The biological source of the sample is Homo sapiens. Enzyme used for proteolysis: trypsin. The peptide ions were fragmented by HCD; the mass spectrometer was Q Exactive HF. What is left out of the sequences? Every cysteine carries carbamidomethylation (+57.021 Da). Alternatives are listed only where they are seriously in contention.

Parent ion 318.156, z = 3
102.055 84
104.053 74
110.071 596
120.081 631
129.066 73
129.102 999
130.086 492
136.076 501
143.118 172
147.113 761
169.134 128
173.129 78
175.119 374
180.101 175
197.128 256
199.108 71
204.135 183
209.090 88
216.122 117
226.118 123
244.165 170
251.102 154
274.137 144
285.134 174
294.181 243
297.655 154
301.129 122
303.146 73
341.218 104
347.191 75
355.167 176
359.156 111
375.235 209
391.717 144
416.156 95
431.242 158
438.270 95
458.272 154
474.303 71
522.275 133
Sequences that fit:
  DKDYHFK | 98%
Modified residues: none
Share of listed intensity explained: 62%
Bonds covered: 5 of 6
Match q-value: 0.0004
Protein match: Nucleophosmin (NPM1, P06748)
Position in protein: 26-32
Species: Homo sapiens
Termini: one end was not made by the enzyme
Residues the ladder does not order: D1-K2
Matched peaks: 129.102: y1-H2O, 147.113: y1, 120.081: Imm-F, 110.071: Imm-H, 136.076: Imm-Y, 130.086: y1-NH3, 294.181: y2, 355.167: y5^2+, 285.134: internal HF, 431.242: y3, 297.655: y4^2+, 226.118: b2-H2O, 301.129: internal YH, 216.122: y3^2+, 359.156: b3, 416.156: internal DYH